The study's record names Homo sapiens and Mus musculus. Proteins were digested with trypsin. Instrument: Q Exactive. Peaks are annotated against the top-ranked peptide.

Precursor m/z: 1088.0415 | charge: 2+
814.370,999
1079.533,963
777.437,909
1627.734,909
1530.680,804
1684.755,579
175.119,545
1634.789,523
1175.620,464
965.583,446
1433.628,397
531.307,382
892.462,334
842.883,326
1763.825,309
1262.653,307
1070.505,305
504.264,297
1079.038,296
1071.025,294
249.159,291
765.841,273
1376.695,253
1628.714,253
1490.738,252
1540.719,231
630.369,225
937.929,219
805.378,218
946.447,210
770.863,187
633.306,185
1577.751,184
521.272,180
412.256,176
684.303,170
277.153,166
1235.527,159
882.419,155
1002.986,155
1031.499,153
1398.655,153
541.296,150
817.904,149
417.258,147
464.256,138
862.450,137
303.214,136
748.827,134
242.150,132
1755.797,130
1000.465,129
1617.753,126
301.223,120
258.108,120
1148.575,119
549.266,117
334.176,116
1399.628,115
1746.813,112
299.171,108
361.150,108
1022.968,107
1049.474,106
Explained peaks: 175.119 -> y1; 303.214 -> y2; 417.258 -> y3; 531.307 -> y4; 630.369 -> y5; 777.437 -> y6; 892.462 -> y7; 1175.620 -> y10; 1262.653 -> y11; 1376.695 -> y12; 1490.738 -> y13; 1577.751 -> y14; 1634.789 -> y15; 817.904 -> y15^2; 1763.825 -> y16; 882.419 -> y16^2; 946.447 -> y17^2; 1002.986 -> y18^2; 1031.499 -> y19^2; 412.256 -> b4; 541.296 -> b5; 1000.465 -> b10; 1398.655 -> b14; 1617.753 -> y15-NH3; 1746.813 -> y16-NH3; 937.929 -> y17-NH3^2; 1079.038 -> prec-H2O^2; 1079.533 -> prec-NH3^2; 242.150 -> int(LQ); 258.108 -> int(QE); 299.171 -> int(GLQ)
Top hit: LGLQEGSNNSSPVDFVNNKR
Confidence in the match: almost certain
Elemental formula: C91H147N29O33; Calculated mass: 2174.0716 Da; Error: -1.5 ppm; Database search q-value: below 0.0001; Protein: Sperm-associated antigen 5 (SPAG5, Q96R06); Position in protein: 56-75; Taxon: Homo sapiens; Observed mass: 2174.068 Da; Residues whose order the peaks leave open: S11-V13